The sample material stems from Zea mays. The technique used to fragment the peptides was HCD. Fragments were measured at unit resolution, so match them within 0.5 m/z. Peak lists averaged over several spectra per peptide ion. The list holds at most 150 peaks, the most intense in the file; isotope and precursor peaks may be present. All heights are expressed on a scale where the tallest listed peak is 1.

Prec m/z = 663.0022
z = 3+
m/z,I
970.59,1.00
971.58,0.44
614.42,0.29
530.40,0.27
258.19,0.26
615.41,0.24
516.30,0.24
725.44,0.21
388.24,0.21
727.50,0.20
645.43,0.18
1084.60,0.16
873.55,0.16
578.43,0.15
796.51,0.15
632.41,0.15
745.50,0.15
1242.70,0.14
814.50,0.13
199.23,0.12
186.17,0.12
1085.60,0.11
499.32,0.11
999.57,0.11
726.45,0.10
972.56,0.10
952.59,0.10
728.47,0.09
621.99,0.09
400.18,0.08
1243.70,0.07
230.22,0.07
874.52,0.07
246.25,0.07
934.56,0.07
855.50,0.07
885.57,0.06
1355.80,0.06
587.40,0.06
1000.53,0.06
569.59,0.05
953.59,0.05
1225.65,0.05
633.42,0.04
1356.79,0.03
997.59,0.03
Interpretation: QFEQVLSANPEVDHFVK
Certainty: confident, 99%
Mods: none
Backbone bonds with an ion: 10 of 16
Ions assigned:
y2: 246.25
y4: 530.40
y5: 645.43
y7: 873.55
y8: 970.59
y9: 1084.60
y10++: 578.43
y11: 1242.70
y11++: 621.99
y12: 1355.80
b5: 632.41
b6: 745.50
b11: 1243.70
y7-H2O: 855.50
y8-H2O: 952.59
y10-H2O++: 569.59
b2-H2O: 258.19
b3-NH3: 388.24
b4-NH3: 516.30
b5-H2O: 614.42
b7-H2O: 814.50
b8-H2O: 885.57
b9-H2O: 999.57
b6-H2O or y6-NH3: 727.50
b5 13C: 633.42
y7 13C: 874.52
y8 13C: 971.58
y9 13C: 1085.60
y12 13C: 1356.79